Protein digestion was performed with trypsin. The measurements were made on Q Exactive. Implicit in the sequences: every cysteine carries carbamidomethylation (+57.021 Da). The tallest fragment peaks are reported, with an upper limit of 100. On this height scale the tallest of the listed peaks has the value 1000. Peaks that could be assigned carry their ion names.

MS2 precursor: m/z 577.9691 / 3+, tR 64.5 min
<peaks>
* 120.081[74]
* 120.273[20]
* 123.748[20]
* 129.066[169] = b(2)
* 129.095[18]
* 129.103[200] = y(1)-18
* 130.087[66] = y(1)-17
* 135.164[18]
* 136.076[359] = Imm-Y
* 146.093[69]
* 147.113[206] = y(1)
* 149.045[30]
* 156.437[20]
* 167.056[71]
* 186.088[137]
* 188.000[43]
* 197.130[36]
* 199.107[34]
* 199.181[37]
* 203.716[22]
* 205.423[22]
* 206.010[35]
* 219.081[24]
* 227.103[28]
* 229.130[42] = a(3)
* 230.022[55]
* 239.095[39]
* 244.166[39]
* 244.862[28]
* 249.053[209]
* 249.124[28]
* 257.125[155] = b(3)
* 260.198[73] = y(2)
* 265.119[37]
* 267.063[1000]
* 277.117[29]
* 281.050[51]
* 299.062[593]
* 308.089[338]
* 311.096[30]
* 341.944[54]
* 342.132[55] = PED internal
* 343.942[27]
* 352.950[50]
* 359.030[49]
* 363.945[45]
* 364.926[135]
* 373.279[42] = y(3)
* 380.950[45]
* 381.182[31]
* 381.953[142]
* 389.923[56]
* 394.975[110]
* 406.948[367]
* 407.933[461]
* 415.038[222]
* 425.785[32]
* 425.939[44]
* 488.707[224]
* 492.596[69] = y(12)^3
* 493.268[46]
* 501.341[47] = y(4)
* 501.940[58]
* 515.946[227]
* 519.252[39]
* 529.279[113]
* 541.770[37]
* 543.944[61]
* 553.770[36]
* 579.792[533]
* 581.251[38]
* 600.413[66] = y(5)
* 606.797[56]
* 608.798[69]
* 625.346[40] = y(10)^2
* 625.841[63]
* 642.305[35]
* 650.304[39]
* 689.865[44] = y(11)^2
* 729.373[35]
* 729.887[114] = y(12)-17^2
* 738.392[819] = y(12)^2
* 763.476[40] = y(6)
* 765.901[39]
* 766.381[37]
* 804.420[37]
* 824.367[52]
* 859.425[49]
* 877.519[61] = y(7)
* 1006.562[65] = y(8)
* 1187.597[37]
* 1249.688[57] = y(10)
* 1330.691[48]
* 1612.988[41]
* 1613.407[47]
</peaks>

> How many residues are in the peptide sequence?
Peptide length = 15 residues.

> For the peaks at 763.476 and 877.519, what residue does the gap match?
The gap amounts to 114.043; the matching residue is asparagine (N) at residue mass 114.043.

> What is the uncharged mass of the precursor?
Neutral mass = 3 × (m/z − 1.00728) = 1730.885 Da.

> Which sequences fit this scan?
AGQPEDKENYVQLLK (confidence 0.99)